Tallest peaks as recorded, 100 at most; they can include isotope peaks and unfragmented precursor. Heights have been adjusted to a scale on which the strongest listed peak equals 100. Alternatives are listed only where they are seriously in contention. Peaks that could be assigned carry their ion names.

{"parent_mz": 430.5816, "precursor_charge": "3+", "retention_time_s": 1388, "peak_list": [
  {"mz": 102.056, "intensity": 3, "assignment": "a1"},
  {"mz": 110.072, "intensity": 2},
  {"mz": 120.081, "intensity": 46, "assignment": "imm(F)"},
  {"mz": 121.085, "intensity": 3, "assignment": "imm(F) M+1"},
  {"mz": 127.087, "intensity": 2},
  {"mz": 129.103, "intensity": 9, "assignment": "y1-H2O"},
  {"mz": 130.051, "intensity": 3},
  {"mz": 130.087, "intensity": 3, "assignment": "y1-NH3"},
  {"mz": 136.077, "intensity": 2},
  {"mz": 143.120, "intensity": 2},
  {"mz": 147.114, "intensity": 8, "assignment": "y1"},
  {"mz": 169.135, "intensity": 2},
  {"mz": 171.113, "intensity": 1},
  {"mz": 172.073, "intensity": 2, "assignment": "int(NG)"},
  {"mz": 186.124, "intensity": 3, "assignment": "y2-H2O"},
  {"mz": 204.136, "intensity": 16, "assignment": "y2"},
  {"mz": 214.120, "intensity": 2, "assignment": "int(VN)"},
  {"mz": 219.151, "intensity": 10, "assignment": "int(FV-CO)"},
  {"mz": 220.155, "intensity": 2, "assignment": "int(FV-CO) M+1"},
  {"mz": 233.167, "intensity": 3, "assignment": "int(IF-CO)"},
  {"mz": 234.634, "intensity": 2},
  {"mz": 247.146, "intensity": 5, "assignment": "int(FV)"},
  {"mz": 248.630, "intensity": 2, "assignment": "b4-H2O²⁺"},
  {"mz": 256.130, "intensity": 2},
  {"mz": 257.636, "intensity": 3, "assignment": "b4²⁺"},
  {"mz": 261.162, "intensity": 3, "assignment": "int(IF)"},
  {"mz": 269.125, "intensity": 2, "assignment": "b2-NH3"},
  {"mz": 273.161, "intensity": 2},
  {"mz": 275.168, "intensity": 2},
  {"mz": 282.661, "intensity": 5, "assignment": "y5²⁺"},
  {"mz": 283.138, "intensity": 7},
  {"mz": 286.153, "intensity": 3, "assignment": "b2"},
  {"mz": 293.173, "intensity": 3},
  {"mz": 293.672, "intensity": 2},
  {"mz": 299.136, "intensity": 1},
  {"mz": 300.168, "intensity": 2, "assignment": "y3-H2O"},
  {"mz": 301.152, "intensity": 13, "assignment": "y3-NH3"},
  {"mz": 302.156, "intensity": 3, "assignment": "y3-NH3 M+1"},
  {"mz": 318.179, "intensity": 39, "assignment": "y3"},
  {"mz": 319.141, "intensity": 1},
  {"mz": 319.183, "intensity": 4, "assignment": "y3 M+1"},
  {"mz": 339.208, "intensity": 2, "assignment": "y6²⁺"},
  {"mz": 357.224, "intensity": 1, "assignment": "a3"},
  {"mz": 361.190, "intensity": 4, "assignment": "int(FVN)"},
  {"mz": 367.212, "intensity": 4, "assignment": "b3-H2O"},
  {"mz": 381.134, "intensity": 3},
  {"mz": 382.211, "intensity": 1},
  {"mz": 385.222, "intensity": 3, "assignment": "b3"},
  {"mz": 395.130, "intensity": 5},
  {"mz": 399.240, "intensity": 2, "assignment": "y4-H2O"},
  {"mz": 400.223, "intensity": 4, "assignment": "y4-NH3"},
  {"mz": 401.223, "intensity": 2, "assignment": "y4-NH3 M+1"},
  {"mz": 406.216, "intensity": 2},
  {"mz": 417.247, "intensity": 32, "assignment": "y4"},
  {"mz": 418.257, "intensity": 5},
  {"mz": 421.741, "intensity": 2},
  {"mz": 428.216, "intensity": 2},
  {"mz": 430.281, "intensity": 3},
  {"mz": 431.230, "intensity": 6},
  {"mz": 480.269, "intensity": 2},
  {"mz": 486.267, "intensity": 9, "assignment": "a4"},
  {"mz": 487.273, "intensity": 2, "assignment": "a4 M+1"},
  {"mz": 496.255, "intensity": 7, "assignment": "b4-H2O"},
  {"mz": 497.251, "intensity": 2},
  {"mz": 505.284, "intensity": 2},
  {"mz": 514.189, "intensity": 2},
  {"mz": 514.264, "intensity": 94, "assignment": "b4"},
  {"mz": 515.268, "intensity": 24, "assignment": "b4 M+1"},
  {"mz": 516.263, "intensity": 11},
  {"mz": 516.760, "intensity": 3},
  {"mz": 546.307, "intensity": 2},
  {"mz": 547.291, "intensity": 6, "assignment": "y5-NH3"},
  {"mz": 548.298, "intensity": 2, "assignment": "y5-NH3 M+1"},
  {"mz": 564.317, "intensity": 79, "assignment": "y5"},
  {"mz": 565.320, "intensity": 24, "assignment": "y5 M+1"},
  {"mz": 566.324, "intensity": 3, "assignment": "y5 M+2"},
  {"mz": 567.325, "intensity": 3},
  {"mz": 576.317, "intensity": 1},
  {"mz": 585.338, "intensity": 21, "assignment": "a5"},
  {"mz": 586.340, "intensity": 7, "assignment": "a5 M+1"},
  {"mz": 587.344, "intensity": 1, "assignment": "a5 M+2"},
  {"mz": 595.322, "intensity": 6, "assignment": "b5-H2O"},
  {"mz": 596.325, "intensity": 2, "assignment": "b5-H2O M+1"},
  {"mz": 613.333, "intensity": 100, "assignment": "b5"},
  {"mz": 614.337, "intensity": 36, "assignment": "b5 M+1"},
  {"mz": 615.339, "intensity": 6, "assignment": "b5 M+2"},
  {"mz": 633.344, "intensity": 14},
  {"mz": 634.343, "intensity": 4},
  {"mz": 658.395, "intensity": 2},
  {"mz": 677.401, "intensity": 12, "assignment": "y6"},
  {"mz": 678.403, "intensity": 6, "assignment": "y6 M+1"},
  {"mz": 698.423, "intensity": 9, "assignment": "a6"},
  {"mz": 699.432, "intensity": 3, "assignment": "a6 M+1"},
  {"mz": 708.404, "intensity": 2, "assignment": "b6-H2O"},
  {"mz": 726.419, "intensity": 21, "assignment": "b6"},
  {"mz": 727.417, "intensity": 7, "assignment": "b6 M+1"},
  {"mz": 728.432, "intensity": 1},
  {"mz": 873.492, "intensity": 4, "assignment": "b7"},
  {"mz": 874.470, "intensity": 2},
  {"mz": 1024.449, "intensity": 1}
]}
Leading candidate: ERVEVIFVNGK [secure]
Monoisotopic mass: 1288.7139 Da
Explained intensity: 86%
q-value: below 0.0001
Protein match: Thiamine S protein (C3Y92_00785, A0A4P6HFC4)
Residues: 48-58
Further peaks fit a co-eluting peptide: GGLGAVMGAK (2+), giving y4 = 406.216; y5 = 505.284; y6 = 576.317; y7 = 633.344

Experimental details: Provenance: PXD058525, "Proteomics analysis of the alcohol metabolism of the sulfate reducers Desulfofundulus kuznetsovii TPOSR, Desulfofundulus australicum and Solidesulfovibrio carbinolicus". Recorded for this sample: material: cells; genotype: wild type; treatment: electron donor: methanol; dose: 20 mM; medium: sulfate basal medium with cobalt and vitamin B12; time: mid-exponential phase. Cleavage enzyme: trypsin. Spectra were recorded on Orbitrap Exploris 480 using HCD fragmentation.